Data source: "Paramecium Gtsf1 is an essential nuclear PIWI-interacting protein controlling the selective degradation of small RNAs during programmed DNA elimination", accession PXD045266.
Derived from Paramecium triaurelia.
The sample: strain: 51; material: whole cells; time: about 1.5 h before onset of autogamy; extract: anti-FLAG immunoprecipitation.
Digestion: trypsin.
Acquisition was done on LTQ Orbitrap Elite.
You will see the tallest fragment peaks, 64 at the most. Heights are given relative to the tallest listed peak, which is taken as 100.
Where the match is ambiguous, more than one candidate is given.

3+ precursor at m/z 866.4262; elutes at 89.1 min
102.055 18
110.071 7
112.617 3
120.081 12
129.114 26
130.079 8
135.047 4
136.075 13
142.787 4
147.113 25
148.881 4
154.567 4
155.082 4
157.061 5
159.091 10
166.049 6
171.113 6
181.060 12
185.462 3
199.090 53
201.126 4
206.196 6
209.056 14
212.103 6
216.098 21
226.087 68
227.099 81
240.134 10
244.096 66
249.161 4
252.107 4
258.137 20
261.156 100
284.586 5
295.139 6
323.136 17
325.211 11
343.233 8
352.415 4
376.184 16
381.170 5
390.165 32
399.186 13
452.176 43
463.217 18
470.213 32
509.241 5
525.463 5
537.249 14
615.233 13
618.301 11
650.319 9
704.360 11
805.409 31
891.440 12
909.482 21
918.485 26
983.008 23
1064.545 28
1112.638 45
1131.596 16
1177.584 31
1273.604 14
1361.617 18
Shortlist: {"ENPEYFLLEGHHNVITGLASN(deam)NK": "90%", "ENPEYFLLEGHHNVITGLASNN(deam)K": "5%"}
Modified residues: deamidation on N21
Chemical formula: C115H173N31O38
Bonds covered: 12 of 22
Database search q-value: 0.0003
Observed mass: 2596.257 Da
Residues the ladder does not order: E1-N2, P3-E4, L7-H12, N13-V14, G17-A19
Fragment annotation (top candidate): y2 (261.156) | b2 (244.096) | b4-H2O (452.176) | PEY internal (390.165) | y21++ (1177.584) | y8 (805.409) | y19++ (1064.545) | y9 (918.485) | y1 (147.113) | y18++ (983.008) | a2 (216.098) | y17++ (909.482) | y4 (463.217) | a1 (102.055) | b3-H2O (323.136) | y3 (376.184) | y11 (1131.596) | b5-H2O (615.233) | imm Y (136.075) | imm F (120.081) | y7 (704.360) | PEYFL internal (650.319) | imm H (110.071) | GL internal (171.113) | NP internal (212.103) | HN internal (252.107)